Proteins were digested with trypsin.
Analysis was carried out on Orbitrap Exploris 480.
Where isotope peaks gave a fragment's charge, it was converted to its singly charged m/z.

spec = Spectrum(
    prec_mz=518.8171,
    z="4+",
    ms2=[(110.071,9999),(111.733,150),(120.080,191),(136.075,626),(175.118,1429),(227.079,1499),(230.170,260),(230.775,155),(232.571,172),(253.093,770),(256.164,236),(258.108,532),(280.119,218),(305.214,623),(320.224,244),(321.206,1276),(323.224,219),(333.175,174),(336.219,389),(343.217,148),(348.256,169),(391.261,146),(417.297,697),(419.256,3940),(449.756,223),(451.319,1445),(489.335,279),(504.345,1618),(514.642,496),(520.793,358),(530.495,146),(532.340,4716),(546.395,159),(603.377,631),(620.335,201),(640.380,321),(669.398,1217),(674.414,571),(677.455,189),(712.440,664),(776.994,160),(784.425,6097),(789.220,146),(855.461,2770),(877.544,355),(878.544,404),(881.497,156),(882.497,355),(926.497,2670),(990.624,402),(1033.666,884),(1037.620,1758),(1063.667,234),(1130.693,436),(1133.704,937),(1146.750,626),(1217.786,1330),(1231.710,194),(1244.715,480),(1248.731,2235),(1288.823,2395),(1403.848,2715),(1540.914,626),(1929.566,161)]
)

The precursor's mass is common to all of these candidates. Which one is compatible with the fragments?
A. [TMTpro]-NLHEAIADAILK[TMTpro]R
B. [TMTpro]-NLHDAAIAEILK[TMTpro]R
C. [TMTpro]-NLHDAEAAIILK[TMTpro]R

B: [TMTpro]-NLHDAAIAEILK[TMTpro]R. Ion matches (b and y): 8 for A, 15 for B and 12 for C.

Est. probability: 99%
Peak assignments: imm H = 110.071, y1 = 175.118, int(HD) = 253.093, int(AAI) = 256.164, int(DAA) = 258.108, intact tag = 305.214, a1 = 391.261, y4^2 = 417.297, b1 = 419.256, a2 = 504.345, b2 = 532.340, int(LK[TMTpro]) = 546.395, b9^2 = 620.335, b3 = 669.398, b4 = 784.425, b5 = 855.461, b6 = 926.497, y6 = 1033.666, y7 = 1146.750, y8 = 1217.786, y9 = 1288.823, y10 = 1403.848, y11 = 1540.914